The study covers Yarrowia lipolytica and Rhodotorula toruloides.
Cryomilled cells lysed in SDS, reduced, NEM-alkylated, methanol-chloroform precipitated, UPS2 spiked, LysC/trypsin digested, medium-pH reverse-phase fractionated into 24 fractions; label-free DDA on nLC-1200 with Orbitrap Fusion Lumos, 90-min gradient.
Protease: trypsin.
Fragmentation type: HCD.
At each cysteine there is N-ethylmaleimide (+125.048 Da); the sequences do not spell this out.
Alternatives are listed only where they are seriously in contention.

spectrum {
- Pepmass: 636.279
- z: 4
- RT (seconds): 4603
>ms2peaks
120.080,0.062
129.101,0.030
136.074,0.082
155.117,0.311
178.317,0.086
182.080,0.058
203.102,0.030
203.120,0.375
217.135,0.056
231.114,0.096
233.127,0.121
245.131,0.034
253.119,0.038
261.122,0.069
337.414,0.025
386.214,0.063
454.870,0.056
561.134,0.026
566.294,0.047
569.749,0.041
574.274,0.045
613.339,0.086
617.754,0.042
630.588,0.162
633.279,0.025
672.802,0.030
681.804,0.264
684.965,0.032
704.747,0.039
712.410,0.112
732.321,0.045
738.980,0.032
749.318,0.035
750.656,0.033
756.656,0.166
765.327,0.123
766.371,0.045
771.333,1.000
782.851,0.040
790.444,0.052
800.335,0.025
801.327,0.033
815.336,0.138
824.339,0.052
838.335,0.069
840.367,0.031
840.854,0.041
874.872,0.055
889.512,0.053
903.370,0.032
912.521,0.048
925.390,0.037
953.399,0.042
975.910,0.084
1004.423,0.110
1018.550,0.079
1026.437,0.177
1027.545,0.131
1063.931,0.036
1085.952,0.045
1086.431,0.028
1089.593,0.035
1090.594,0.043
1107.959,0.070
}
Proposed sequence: VMPYTTGCTTPLSNFEAGQAYK with a calcium ion in place of two protons (+37.947 Da) (unlocalised) 0.40
Precursor neutral mass: 2541.087 Da
Peak labels:
120.08 immonium F
129.10 y1-H2O
136.07 immonium Y
203.12 a2
231.11 b2
566.29 y5
574.27 b5-H2O
633.28 y11++
672.80 y12-H2O++
681.80 y12++
732.32 y13++
782.85 y14++
925.39 y16++
975.91 y17++
1026.44 y18++
1107.96 y19++